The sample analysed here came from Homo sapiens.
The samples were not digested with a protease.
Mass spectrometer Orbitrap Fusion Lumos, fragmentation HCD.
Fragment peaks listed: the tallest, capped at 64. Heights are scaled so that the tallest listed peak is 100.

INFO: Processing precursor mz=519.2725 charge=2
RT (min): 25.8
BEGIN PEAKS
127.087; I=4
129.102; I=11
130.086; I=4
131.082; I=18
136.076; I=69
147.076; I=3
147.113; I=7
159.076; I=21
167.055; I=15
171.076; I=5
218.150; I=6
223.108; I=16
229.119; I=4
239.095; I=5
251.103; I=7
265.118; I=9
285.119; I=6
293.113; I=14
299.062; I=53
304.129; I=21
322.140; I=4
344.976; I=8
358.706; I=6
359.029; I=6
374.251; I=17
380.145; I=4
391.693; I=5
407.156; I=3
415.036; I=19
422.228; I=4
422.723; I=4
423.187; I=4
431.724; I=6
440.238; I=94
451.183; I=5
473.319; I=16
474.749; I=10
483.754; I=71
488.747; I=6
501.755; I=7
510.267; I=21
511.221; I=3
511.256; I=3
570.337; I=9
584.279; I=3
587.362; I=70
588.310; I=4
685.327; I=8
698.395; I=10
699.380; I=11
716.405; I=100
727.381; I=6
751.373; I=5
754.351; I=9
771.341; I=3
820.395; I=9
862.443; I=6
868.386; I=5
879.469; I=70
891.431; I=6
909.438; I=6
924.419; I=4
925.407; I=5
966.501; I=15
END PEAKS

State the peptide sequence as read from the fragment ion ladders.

The precursor, m/z 519.2725 with charge state 2+, has neutral mass 1036.530 Da.

Take water plus a proton (19.018) as the start and read the y series from the C-terminus:
y1 147.113: +128.095 = K
y2 218.150: +71.037 = A
y3 374.251: +156.101 = R
y4 473.319: +99.068 = V
y5 587.362: +114.043 = N
y6 716.405: +129.043 = E
y7 879.469: +163.064 = Y
y8 966.501: +87.032 = S
Delta mass, final y ion to intact peptide (MH+): 71.04 = A

b series, N-terminal end first, starting from the mass of a proton (1.007):
b2 159.076: +158.069 = a gap (could be A + S, or G + T, in either order)
b3 322.140: +163.064 = Y
b4 451.183: +129.043 = E
b(n) 820.395: +369.212 = a gap, not read here
b(n) 891.431: +71.036 = A
Subtracting water and the last b ion from MH+: 128.10 = K

Assigned peptide ASYENVRAK, theoretical mass 1036.530 Da.

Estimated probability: 0.99
Ions assigned:
- 147.113: y1
- 218.150: y2
- 374.251: y3
- 473.319: y4
- 587.362: y5
- 716.405: y6
- 358.706: y6^2
- 879.469: y7
- 440.238: y7^2
- 966.501: y8
- 483.754: y8^2
- 159.076: b2
- 322.140: b3
- 451.183: b4
- 820.395: b7
- 891.431: b8
- 129.102: y1-H2O
- 130.086: y1-NH3
- 570.337: y5-NH3
- 698.395: y6-H2O
- 699.380: y6-NH3
- 862.443: y7-NH3
- 431.724: y7-NH3^2
- 474.749: y8-H2O^2
- 304.129: b3-H2O
- 131.082: a2
- 423.187: a4
- 510.267: p-H2O^2
- 223.108: internal SY-CO
- 251.103: internal SY
- 265.118: internal YE-CO
- 293.113: internal YE
- 380.145: internal SYE
- 407.156: internal YEN
- 136.076: immonium Y